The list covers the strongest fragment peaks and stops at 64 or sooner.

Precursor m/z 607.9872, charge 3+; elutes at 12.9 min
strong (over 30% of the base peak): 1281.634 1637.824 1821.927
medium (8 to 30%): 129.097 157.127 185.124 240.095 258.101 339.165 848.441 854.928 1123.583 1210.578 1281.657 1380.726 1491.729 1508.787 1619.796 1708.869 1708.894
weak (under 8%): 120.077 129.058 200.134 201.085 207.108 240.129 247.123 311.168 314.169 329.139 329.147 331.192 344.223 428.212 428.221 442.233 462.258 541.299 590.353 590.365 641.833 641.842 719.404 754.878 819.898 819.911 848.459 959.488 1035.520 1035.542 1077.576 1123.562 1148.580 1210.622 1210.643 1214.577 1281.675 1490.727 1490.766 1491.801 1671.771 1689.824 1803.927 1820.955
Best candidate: IAEQVASFQEEKSKLD
Confidence in the match: 99%
Molecular formula: C79H128N20O29; Monoisotopic mass: 1820.9156 Da; Error: +13.2 ppm; Bond coverage: 12 of 15; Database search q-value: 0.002; Stretches of unproven order: F8-Q9, S13-K14, L15-D16
Peak assignments:
b2: 185.124
internal-AE: 201.085
y2: 247.123
b3: 314.169
internal-AEQ: 329.147
internal-AEQV: 428.212
b4: 442.233
y4: 462.258
b5: 541.299
y5: 590.353
y6: 719.404
y13^2: 754.878
y7: 848.441
y15^2: 854.928
y8-NH3: 959.488
y9: 1123.562
y10: 1210.578
b11-H2O: 1214.577
y11: 1281.634
y12: 1380.726
y13-H2O: 1490.766
y13-NH3: 1491.729
y13: 1508.787
y14-H2O: 1619.796
y14: 1637.824
y15: 1708.869
p: 1821.927

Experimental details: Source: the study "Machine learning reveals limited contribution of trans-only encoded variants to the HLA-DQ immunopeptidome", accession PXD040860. In terms of species, the sample is from Homo sapiens. Recorded for this sample: run type: fraction series; strain: IHW09061; material: HLA-homozygous B lymphoblastoid cells; medium: RPMI with 15% fetal bovine serum and sodium pyruvate; extract: HLA-DQ-bound peptides (SPVL3 antibody affinity eluate); fraction: RP-HPLC fraction 19. No protease was used to prepare these peptides. Which instrument? TripleTOF 5600.